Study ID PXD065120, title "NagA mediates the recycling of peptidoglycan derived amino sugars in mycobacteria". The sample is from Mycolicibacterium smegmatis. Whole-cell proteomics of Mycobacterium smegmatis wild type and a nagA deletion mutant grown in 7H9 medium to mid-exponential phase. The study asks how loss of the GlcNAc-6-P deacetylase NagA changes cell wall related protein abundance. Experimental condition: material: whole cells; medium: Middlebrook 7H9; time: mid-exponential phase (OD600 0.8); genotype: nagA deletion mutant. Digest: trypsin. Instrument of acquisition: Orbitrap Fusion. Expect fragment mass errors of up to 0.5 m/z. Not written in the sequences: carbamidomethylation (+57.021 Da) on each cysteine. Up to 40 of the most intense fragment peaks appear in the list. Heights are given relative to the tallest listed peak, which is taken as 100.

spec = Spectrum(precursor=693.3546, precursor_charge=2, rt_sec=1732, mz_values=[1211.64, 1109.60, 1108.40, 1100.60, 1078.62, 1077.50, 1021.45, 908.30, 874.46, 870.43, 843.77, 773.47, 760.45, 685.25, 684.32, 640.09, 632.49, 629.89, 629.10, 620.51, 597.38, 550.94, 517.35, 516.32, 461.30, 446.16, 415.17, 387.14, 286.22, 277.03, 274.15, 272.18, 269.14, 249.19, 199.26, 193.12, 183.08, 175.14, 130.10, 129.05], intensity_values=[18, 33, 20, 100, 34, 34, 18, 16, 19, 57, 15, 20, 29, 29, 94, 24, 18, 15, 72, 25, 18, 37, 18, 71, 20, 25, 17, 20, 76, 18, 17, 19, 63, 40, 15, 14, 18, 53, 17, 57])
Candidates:
1. ERPETAADEIVR - very high, 99%
Modified residues: none
Monoisotopic mass: 1384.6947 Da
Matched intensity: 49%
Source protein: Steroid C26-monooxygenase (cyp125, A0R4Y3)
Species: Mycolicibacterium smegmatis
Measured neutral mass: 1384.695 Da
Order not shown by the fragments: P3-E4, A6-D8, E9-I10
Fragment annotation:
175.14 → y1
269.14 → b2-NH3
274.15 → y2
286.22 → b2
387.14 → y3 or y7++
516.32 → y4
517.35 → y4 iso1
550.94 → y10++
629.10 → y11++
773.47 → y7
870.43 → b8
874.46 → y8
1100.60 → y10
1211.64 → b11